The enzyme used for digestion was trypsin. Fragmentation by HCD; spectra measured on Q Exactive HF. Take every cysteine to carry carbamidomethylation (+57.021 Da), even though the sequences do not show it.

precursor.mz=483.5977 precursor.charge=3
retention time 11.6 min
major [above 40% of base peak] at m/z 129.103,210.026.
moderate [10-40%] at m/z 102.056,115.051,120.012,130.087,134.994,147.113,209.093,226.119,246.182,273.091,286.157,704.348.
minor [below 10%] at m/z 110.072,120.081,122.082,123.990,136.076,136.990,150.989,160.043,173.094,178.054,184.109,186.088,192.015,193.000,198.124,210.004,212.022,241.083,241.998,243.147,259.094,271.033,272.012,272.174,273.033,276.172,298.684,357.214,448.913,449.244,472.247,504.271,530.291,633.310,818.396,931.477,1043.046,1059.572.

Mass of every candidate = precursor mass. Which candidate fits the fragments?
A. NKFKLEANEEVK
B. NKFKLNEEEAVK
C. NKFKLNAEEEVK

Best fit: C
Counting the matched b and y ions gives 8 for A, 8 for B and 10 for C.

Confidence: 0.99
Peak labels: 102.056 -> imm(E); 120.081 -> imm(F); 129.103 -> y1-H2O; 130.087 -> y1-NH3; 147.113 -> y1; 226.119 -> b2-NH3; 243.147 -> b2; 246.182 -> y2; 357.214 -> y3-H2O; 504.271 -> y4; 530.291 -> y9^2; 633.310 -> y5; 704.348 -> y6; 818.396 -> y7; 931.477 -> y8; 1059.572 -> y9